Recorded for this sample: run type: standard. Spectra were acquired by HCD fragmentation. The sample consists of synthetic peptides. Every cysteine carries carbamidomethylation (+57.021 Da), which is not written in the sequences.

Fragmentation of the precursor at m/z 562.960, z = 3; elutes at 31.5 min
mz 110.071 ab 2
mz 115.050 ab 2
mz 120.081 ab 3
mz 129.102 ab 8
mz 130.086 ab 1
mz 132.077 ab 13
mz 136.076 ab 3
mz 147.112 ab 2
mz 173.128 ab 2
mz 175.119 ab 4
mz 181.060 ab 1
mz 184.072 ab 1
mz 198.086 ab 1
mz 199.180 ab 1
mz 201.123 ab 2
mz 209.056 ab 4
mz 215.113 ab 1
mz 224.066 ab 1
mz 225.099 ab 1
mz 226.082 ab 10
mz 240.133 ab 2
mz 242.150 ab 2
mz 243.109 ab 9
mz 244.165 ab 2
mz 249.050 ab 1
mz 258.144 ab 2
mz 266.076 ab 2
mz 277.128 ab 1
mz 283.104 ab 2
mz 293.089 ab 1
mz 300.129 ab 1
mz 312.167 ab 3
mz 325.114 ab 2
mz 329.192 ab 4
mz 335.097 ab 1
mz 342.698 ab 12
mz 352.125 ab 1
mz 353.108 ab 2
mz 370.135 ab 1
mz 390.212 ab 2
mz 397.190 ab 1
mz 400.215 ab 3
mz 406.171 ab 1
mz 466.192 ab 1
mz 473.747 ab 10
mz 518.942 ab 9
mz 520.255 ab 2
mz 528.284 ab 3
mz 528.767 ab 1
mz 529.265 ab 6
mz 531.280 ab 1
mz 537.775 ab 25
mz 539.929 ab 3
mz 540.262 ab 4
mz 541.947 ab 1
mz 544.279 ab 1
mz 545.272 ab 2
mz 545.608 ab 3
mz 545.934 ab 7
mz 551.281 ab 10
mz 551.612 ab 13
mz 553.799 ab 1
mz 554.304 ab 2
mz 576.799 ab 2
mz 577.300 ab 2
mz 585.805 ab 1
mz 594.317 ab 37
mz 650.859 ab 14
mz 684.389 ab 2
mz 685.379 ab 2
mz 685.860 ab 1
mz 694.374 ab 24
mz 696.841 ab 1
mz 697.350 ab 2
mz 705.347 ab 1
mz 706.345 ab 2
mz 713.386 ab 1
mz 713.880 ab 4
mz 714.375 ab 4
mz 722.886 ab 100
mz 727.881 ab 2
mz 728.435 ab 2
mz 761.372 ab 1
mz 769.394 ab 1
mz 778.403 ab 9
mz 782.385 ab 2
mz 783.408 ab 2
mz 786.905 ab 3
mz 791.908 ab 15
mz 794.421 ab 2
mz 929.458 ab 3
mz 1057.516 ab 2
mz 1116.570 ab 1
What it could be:
1. NQGSLLQFDRQAPGR (prob. 99%)
Elemental formula: C71H115N25O23 | Monoisotopic mass: 1685.8598 Da | Observed mass: 1685.858 Da | Order not shown by the fragments: N1-Q2, Q11-A12, P13-G14
Fragment annotation:
m/z 175.119: y1
m/z 329.192: y3
m/z 528.284: y5
m/z 684.389: y6
m/z 342.698: y6 2+
m/z 400.215: y7 2+
m/z 473.747: y8 2+
m/z 537.775: y9 2+
m/z 594.317: y10 2+
m/z 650.859: y11 2+
m/z 694.374: y12 2+
m/z 722.886: y13 2+
m/z 243.109: b2
m/z 300.129: b3
m/z 312.167: y3-NH3
m/z 782.385: y7-NH3
m/z 929.458: y8-NH3
m/z 1057.516: y9-NH3
m/z 528.767: y9-H2O 2+
m/z 529.265: y9-NH3 2+
m/z 585.805: y10-NH3 2+
m/z 685.860: y12-NH3 2+
m/z 713.880: y13-H2O 2+
m/z 714.375: y13-NH3 2+
m/z 778.403: y14-NH3 2+
m/z 225.099: b2-H2O
m/z 226.082: b2-NH3
m/z 283.104: b3-NH3
m/z 370.135: b4-NH3
m/z 215.113: a2
m/z 173.128: int(SL-CO)
m/z 201.123: int(SL)
m/z 240.133: int(GSL-H2O)
m/z 242.150: int(LQ)
m/z 258.144: int(GSL)
m/z 120.081: imm F